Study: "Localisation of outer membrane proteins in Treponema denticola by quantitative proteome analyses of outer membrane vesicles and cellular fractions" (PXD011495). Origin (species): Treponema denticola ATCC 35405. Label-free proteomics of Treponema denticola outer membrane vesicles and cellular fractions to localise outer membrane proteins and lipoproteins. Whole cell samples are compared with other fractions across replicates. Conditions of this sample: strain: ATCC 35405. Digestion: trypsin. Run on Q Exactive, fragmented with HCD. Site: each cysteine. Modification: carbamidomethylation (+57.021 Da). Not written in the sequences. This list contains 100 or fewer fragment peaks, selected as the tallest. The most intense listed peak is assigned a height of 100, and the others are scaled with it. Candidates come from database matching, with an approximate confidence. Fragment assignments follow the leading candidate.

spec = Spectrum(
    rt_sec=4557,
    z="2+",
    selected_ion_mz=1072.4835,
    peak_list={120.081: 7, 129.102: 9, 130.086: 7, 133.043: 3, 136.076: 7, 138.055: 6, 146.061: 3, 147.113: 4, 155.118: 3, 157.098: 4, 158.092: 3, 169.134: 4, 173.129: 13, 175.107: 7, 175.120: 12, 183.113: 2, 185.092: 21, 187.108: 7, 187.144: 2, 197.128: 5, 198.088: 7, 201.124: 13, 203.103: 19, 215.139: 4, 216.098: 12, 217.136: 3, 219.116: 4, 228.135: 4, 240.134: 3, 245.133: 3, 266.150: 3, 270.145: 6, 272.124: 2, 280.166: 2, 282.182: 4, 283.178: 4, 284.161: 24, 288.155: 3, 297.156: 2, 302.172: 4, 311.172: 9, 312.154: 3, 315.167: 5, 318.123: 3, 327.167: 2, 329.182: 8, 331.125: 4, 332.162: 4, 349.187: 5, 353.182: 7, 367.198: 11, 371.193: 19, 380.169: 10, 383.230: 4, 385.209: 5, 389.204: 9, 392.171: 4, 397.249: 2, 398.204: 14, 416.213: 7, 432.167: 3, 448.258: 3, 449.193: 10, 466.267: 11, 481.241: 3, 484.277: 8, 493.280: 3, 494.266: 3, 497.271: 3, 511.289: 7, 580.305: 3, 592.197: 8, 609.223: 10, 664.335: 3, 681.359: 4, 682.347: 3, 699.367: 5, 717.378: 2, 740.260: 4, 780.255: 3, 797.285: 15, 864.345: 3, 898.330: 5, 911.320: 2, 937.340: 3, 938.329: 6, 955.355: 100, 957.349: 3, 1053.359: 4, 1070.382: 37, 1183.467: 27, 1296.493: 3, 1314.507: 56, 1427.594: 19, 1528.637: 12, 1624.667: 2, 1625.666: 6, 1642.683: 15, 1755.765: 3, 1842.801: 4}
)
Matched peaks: 133.043 = Imm-C(cam) | 158.092 = y1-NH3 | 173.129 = int TV-CO | 175.107 = a2 | 175.120 = y1 | 183.113 = int TV-H2O | 185.092 = b2-H2O | 187.108 = int VS | 187.144 = int TI-CO | 197.128 = int TI-H2O | 198.088 = int NT-H2O | 201.124 = int TV | 203.103 = b2 | 215.139 = int TI | 216.098 = int NT | 217.136 = int IM-CO | 228.135 = int LN | 245.133 = int IM | 270.145 = int TVS-H2O | 284.161 = b3-H2O | 288.155 = int TVS | 297.156 = int SLN-H2O | 302.172 = b3 | 311.172 = int LNT-H2O | 315.167 = int SLN | 318.123 = y2-NH3 | 329.182 = int LNT | 331.125 = int DGTG | 371.193 = b4-H2O | 389.204 = b4 | 392.171 = y3 | 416.213 = int SLNT | 432.167 = y4-NH3 | 449.193 = y4 | 484.277 = b5-H2O | 592.197 = y5-NH3 | 609.223 = y5 | 699.367 = b7-H2O | 717.378 = b7 | 740.260 = y6 | 780.255 = y7-NH3 | 797.285 = y7 | 898.330 = y8 | 937.340 = y9-H2O | 938.329 = y9-NH3 | 955.355 = y9 | 1053.359 = y10-NH3 | 1070.382 = y10 | 1183.467 = y11 | 1296.493 = y12-H2O | 1314.507 = y12 | 1427.594 = y13 | 1528.637 = y14 | 1624.667 = y15-H2O | 1625.666 = y15-NH3 | 1642.683 = y15 | 1755.765 = y16 | 1842.801 = y17
Assignment: TTVSLNTIMIDGTGMCGGCR, probability 99%
Modified residues: only the fixed ones | Error: -0.3 ppm | Protein: Oxidoreductase, NAD-binding (TDE_0408, Q73QN5) | Residues: 208-227 | Organism: Treponema denticola | Order taken from the database: G18-C19